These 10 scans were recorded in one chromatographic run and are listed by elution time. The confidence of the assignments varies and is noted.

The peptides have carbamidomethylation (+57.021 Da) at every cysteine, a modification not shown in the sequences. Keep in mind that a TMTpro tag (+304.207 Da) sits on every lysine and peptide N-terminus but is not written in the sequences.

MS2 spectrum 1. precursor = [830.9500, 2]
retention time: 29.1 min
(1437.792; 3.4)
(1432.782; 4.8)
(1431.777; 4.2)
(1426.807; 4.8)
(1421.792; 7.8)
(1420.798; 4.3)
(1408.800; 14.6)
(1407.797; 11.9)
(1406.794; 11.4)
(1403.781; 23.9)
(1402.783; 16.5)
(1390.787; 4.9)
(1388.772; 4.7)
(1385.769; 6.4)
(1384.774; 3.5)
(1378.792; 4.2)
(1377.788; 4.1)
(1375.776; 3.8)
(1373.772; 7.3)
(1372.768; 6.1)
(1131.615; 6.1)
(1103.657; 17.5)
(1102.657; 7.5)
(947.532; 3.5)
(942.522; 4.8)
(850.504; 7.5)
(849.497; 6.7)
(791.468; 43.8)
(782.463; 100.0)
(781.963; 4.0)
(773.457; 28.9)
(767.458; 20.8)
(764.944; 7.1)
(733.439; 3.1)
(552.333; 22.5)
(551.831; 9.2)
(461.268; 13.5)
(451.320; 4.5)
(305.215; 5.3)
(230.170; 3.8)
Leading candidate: SS[+79.9663]PRPTAEK
Conf.: highly likely, 85%
Marked peaks: cleaved tag = 305.215 | y1 = 451.320 | b2-H3PO4 = 461.268 | y7^2 = 551.831 | precursor-H3PO4^2 = 781.963 | y5 = 849.497 | y7 = 1102.657

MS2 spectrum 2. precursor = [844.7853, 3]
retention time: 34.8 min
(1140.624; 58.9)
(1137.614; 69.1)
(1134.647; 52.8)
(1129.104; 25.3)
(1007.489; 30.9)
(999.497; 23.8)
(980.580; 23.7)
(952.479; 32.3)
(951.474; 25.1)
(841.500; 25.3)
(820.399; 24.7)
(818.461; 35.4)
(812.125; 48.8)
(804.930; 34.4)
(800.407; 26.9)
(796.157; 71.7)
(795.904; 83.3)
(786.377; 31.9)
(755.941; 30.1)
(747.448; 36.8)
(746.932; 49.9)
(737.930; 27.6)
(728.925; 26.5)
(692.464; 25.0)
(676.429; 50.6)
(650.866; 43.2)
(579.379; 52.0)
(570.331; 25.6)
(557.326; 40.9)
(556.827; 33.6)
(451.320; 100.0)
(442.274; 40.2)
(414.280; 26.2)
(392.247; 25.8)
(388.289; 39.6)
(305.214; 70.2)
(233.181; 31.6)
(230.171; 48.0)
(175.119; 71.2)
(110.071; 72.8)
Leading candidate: HQS[+79.9663]DKNPGSSNLQK
Conf.: almost certain, 99%
Marked peaks: immonium H = 110.071 | cleaved tag = 305.214 | a1 = 414.280 | b1 = 442.274 | y1 = 451.320 | b2 = 570.331 | y2 = 579.379 | b6-H3PO4^2 = 650.866 | y3 = 692.464 | precursor-H3PO4^3 = 812.125 | y6 = 980.580 | y8 = 1134.647

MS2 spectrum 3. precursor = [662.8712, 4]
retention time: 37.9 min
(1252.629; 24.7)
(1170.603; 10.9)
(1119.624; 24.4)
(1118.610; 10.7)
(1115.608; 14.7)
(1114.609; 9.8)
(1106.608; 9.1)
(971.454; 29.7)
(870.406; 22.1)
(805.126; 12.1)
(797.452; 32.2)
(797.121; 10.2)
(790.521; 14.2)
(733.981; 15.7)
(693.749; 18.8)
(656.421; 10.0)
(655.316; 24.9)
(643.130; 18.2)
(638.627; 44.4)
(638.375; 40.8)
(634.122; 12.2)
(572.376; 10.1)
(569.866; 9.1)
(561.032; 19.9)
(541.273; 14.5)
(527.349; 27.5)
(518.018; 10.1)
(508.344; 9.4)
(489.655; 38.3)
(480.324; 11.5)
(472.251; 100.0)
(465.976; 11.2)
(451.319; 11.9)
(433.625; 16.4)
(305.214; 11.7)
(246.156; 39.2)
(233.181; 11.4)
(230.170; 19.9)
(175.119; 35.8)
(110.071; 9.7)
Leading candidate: KKEPAITSQNS[+79.9663]PEAR
Conf.: almost certain, 99%
Marked peaks: y1 = 175.119 | y2 = 246.156 | cleaved tag = 305.214 | b3^3 = 433.625 | b4^3 = 465.976 | y4 = 472.251 | b5^3 = 489.655 | b6^3 = 527.349 | y5-H3PO4 = 541.273 | b7^3 = 561.032 | precursor-H3PO4^4 = 638.375 | precursor-H3PO4^4+i = 638.627 | y6-H3PO4 = 655.316 | b5^2 = 733.981 | b6^2 = 790.521 | y8-H3PO4 = 870.406 | y9-H3PO4 = 971.454 | y12-H3PO4 = 1252.629

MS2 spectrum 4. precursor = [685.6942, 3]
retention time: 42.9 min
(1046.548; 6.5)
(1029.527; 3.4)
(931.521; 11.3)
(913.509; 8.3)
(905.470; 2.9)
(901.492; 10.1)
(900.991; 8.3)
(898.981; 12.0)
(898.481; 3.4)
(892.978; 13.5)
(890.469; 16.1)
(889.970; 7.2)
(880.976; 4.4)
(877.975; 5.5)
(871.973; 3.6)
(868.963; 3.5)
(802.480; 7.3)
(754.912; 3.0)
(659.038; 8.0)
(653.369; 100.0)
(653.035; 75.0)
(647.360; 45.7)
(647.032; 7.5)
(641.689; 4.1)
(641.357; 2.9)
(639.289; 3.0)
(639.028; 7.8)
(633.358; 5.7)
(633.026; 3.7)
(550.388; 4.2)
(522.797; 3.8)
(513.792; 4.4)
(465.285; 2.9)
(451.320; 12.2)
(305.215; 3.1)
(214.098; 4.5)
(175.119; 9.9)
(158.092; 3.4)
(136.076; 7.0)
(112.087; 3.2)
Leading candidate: GRAPS[+79.9663]RDEGSLLLGSR
Conf.: highly likely, 90%
Marked peaks: immonium R-NH3 = 112.087 | y1-NH3 = 158.092 | y1 = 175.119 | cleaved tag = 305.215 | b7-H3PO4^2 = 513.792 | precursor-H3PO4^3 = 653.035 | precursor-H3PO4^3+i = 653.369 | y8 = 802.480 | b13^2 = 868.963 | y9-H2O = 913.509 | y9 = 931.521 | y10-NH3 = 1029.527 | y10 = 1046.548

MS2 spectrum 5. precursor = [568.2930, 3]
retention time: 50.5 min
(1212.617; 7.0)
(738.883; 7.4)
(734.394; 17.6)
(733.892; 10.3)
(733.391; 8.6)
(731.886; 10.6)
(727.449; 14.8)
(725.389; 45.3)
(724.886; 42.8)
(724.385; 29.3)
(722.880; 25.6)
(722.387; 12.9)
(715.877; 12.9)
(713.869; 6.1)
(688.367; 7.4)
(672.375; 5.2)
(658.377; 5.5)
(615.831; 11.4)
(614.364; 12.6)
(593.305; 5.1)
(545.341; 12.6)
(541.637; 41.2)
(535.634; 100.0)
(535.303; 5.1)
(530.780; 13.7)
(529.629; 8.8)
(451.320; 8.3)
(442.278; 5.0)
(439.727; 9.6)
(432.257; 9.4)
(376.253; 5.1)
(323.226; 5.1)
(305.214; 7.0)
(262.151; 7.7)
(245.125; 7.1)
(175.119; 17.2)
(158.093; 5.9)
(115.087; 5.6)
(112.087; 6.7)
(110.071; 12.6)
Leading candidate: ACGERLS[+79.9663]LGLSR
Conf.: almost certain, 99%
Marked peaks: immonium R-NH3 = 112.087 | y1-NH3 = 158.093 | y1 = 175.119 | y2-NH3 = 245.125 | y2 = 262.151 | cleaved tag = 305.214 | b1 = 376.253 | y4 = 432.257 | b5^2 = 439.727 | y8-H3PO4^2 = 442.278 | b7-H3PO4^2 = 530.780 | precursor-H3PO4^3 = 535.634 | y5 = 545.341 | b3 = 593.305 | y6-H3PO4 = 614.364 | b9-H3PO4^2 = 615.831 | b10-H3PO4^2 = 672.375 | y7-H3PO4 = 727.449

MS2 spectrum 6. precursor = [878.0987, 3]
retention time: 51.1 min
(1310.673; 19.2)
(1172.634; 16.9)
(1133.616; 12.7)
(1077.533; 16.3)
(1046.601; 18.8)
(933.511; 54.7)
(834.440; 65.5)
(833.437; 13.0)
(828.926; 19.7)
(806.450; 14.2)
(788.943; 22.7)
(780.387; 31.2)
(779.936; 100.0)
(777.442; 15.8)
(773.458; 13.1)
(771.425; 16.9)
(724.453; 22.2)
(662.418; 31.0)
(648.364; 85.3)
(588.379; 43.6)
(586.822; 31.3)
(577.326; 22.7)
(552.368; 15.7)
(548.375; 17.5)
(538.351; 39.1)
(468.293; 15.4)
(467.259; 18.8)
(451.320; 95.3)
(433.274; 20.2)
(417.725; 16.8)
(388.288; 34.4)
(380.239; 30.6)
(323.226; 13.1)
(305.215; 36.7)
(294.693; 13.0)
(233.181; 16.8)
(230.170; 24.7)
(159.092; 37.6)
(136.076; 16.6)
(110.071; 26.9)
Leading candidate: GSQAWVLSCS[+79.9663]PSSQGQHK
Conf.: highly likely, 90%
Alternative assignments: GSQAWVLS[+79.9663]CSPSSQGQHK - less likely, 5%
Marked peaks (first sequence): immonium H = 110.071 | immonium W = 159.092 | y2^2 = 294.693 | cleaved tag = 305.215 | y1 = 451.320 | b3 = 577.326 | y8^2 = 586.822 | y2 = 588.379 | b4 = 648.364 | y4 = 773.458 | a5 = 806.450 | b5 = 834.440 | b6 = 933.511 | b7 = 1046.601 | y8 = 1172.634

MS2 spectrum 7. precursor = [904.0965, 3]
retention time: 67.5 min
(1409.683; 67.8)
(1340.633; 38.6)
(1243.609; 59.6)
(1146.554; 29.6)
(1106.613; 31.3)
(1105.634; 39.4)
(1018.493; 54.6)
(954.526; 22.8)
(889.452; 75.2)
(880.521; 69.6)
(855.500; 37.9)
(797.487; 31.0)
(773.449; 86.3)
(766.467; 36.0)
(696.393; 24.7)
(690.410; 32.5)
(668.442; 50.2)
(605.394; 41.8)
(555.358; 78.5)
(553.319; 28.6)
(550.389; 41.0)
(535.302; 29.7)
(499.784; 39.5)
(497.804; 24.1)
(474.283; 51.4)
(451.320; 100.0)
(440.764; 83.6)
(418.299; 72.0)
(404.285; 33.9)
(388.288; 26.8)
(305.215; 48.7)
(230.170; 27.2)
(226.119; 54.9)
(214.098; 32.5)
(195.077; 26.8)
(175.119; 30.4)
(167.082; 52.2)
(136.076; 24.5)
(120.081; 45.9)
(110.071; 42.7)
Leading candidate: LHLET[+79.9663]PQPS[+79.9663]PQEGGSVDIWR
Conf.: almost certain, 99%
Marked peaks: immonium H = 110.071 | y1 = 175.119 | internal PQ = 226.119 | cleaved tag = 305.215 | b1 = 418.299 | b5-H3PO4^2 = 440.764 | y3 = 474.283 | b7-H3PO4^2 = 553.319 | b2 = 555.358 | b3 = 668.442 | b4 = 797.487 | b5-H3PO4 = 880.521 | y8 = 889.452 | y9 = 1018.493 | b7-H3PO4 = 1105.634 | y10 = 1146.554 | y11 = 1243.609 | y13-H3PO4 = 1409.683

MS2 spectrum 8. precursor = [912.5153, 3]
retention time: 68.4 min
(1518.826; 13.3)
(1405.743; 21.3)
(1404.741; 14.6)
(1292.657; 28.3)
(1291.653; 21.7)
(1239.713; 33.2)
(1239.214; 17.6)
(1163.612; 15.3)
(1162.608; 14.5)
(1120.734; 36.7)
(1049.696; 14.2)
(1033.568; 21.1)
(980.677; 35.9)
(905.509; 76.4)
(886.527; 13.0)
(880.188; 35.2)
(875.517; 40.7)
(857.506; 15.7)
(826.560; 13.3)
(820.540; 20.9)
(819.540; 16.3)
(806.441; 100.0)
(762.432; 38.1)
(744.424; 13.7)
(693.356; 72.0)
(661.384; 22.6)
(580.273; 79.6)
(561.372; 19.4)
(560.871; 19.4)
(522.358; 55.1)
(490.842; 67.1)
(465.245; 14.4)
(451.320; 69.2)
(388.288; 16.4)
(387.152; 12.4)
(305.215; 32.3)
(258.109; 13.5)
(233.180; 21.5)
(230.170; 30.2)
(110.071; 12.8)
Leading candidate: CDILVQEELLAS[+79.9663]PKK
Conf.: almost certain, 99%
Marked peaks: internal QE = 258.109 | cleaved tag = 305.215 | internal QEE = 387.152 | y1 = 451.320 | b1 = 465.245 | y3^2 = 490.842 | y5-H3PO4^2 = 560.871 | y5-H3PO4^2+i = 561.372 | b2 = 580.273 | b3 = 693.356 | b4 = 806.441 | b5 = 905.509 | y3 = 980.677 | b6 = 1033.568 | y4-H3PO4 = 1049.696 | y5-H3PO4 = 1120.734 | b7 = 1162.608 | b7+i = 1163.612 | b8 = 1291.653 | b8+i = 1292.657 | b9 = 1404.741 | b9+i = 1405.743

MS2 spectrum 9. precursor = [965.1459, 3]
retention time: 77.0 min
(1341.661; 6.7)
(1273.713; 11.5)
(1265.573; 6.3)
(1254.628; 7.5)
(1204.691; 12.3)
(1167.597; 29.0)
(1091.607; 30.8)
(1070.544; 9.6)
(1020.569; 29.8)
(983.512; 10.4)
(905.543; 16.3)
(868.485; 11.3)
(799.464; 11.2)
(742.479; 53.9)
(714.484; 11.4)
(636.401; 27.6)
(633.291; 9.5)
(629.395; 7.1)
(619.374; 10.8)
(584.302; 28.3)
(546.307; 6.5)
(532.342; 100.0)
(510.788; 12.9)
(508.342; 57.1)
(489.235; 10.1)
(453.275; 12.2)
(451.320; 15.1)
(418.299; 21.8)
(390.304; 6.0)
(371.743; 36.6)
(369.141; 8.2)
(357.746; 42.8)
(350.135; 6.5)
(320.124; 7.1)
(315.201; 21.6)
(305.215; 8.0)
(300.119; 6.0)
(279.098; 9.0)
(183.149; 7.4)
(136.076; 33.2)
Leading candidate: INPIYDALSYSSPSDS[+79.9663]YQGK
Conf.: highly likely, 95%
Marked peaks: immonium Y = 136.076 | internal YD = 279.098 | internal PSD = 300.119 | cleaved tag = 305.215 | internal YDA = 350.135 | a1 = 390.304 | b1 = 418.299 | y1 = 451.320 | internal PIYD = 489.235 | y2 = 508.342 | b2 = 532.342 | y8-H3PO4^2 = 584.302 | y3-NH3 = 619.374 | b3 = 629.395 | y8^2 = 633.291 | y3 = 636.401 | a4 = 714.484 | b4 = 742.479 | y4 = 799.464 | y5-H3PO4 = 868.485 | b5 = 905.543 | y6-H3PO4 = 983.512 | b6 = 1020.569 | y7-H3PO4 = 1070.544 | b7 = 1091.607 | y8-H3PO4 = 1167.597 | b8 = 1204.691 | y9-H3PO4 = 1254.628 | y8 = 1265.573 | b9-H2O = 1273.713 | y10-H3PO4 = 1341.661

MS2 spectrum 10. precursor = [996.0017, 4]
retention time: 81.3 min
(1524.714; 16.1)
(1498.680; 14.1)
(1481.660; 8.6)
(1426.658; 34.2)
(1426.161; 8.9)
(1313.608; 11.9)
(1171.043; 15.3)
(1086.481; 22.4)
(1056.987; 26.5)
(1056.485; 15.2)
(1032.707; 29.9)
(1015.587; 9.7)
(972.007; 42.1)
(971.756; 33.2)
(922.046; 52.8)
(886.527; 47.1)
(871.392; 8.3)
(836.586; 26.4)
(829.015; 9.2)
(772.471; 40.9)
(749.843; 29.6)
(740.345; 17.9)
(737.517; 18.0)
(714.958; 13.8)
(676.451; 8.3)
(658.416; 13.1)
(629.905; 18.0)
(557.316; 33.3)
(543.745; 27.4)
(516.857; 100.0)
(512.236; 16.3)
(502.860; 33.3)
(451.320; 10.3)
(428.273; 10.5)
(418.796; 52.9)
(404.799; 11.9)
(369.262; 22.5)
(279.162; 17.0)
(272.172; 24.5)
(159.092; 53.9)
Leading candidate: KVPVPEGLDLDAWINEPLSDS[+79.9663]ESEDERPR
Conf.: about even, 50%
Alternative assignments: KVPVPEGLDLDAWINEPLSDSES[+79.9663]EDERPR - about even, 50%
Marked peaks (first sequence): immonium W = 159.092 | y2 = 272.172 | y4^2 = 279.162 | b1^2 = 369.262 | b2^2 = 418.796 | y3 = 428.273 | internal PEGLD = 512.236 | b4^2 = 516.857 | y9-H3PO4^2 = 543.745 | y4 = 557.316 | b6^2 = 629.905 | b7^2 = 658.416 | b8^2 = 714.958 | b1 = 737.517 | y13-H3PO4^2 = 749.843 | b9^2 = 772.471 | b10^2 = 829.015 | b2 = 836.586 | y7-NH3 = 871.392 | b11^2 = 886.527 | b12^2 = 922.046 | b4 = 1032.707 | y18-H3PO4^2 = 1056.485 | y18-H3PO4^2+i = 1056.987 | y9-H3PO4 = 1086.481 | y25-H3PO4^2 = 1426.161 | y13-H3PO4 = 1498.680

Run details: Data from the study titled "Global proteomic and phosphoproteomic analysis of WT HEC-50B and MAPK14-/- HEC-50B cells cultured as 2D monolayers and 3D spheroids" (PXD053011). This sample is of Homo sapiens origin. Sample conditions: strain: HEC-50B; material: cells; time: 12 days culture; extract: phosphopeptides (Fe-NTA enrichment); mixed conditions: wild type and MAPK14 knockout, 2D monolayer and 3D spheroid; fraction: 3. The protease used was trypsin. Instrument used: Orbitrap Exploris 480. Fragmentation used: HCD.